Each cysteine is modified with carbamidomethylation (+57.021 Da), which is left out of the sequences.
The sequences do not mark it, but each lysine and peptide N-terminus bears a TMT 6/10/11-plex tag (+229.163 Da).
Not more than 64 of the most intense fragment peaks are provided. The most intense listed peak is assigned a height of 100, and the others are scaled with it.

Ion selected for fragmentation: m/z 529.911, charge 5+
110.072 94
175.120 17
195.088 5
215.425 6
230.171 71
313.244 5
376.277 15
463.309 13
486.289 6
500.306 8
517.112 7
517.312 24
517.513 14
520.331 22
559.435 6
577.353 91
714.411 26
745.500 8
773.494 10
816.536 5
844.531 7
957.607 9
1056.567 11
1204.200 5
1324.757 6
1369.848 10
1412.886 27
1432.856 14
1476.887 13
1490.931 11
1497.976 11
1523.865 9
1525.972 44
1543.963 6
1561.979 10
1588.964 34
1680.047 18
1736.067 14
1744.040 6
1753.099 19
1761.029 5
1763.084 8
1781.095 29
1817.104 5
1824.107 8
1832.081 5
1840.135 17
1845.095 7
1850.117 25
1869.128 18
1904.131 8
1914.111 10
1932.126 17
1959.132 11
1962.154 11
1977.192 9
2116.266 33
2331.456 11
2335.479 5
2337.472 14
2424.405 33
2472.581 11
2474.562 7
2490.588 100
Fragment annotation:
- imm(H), 110.07
- intact tag, 230.17
- y_1, 376.28
- y_2, 463.31
- parent-CH4SO 5+, 517.11
- y_3, 520.33
- a_1, 559.44
- y_4, 577.35
- y_5, 714.41
- a_3, 745.50
- b_3, 773.49
- a_4, 816.54
- b_4, 844.53
- y_9, 1056.57
- b_7-CH4SO, 1412.89
- b_7, 1476.89
- b_8-CH4SO, 1525.97
- b_10-CH4SO, 1680.05
- b_10, 1744.04
- b_11-CH4SO, 1781.10
- a_11, 1817.10
- b_11, 1845.10
- a_12, 1904.13
- b_12-H2O, 1914.11
- b_12, 1932.13
Best match: KGEAM(ox)QKLPGTSHGGSK
Chance of being right: 99%
Mods: oxidation on M5
Theoretical neutral mass: 2644.5142 Da
Bond coverage: 11 of 16
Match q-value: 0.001
From protein: Structural maintenance of chromosomes flexible hinge domain-containing protein 1 (SMCHD1, A6NHR9)
Protein positions: 726-742
Taxon: Homo sapiens
Residues whose order the peaks leave open: K1-E3, M5-K7, P9-G10

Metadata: Organism: Homo sapiens. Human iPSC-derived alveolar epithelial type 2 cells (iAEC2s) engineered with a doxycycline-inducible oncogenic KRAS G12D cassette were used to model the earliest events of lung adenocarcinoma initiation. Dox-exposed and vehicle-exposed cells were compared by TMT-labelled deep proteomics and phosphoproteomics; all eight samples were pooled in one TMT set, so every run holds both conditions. Sample details: strain: iPSC line with NKX2-1 GFP and SFTPC tdTomato reporters; material: iPSC-derived alveolar epithelial type 2 cells; genotype: doxycycline-inducible KRAS G12D in AAVS1; extract: whole proteome; tmt mix: doxycycline vs vehicle. The enzyme used for digestion was trypsin. The spectra were recorded on Q Exactive HF-X. Processing: isotope clusters collapsed and converted to charge 1; other peaks left as measured.